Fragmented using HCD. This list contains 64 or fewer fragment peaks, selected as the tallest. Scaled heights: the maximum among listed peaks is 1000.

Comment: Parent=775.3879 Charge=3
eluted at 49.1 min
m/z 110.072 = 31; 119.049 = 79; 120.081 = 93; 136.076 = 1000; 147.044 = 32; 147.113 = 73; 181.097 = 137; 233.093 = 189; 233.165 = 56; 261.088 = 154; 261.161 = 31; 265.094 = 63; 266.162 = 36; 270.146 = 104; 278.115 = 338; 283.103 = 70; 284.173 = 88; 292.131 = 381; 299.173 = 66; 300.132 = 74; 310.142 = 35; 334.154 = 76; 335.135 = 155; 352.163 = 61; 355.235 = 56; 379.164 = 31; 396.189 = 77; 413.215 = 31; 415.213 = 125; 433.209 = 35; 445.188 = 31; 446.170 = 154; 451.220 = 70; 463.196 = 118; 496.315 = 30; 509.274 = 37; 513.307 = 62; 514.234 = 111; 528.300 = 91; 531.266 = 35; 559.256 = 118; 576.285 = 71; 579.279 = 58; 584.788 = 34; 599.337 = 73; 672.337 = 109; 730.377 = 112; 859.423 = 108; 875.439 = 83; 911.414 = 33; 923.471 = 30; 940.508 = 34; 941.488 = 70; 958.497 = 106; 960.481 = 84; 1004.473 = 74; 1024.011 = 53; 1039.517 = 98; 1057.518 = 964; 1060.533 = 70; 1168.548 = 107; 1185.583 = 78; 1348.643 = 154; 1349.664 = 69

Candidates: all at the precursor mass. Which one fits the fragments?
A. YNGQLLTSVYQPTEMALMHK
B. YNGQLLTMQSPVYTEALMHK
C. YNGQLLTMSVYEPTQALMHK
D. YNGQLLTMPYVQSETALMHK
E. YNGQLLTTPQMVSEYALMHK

The answer is A. Matched ions (b and y): 15 for A, 10 for B, 10 for C, 10 for D and 10 for E.

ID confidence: almost certain
Peak labels: immonium Y 136.076, y9 1057.518, int(YQ) 292.131, b2 278.115, b3 335.135, y11 1348.643, b2-NH3 261.088, b4-NH3 446.170, y3 415.213, b5-NH3 559.256, b4 463.196, y6 730.377, b6-NH3 672.337, y7 859.423, y10-NH3 1168.548, b9-H2O 958.497, y9-H2O 1039.517, y4 528.300, y2 284.173, y8 960.481, y10 1185.583, int(NGQ) 300.132, y1 147.113, y5 599.337, b5 576.285, int(TSVY) 451.220, int(GQL) 299.173, int(QLL) 355.235, y2-H2O 266.162, y10-NH3 2+ 584.788, b4-H2O 445.188, immonium H 110.072, int(NGQL) 413.215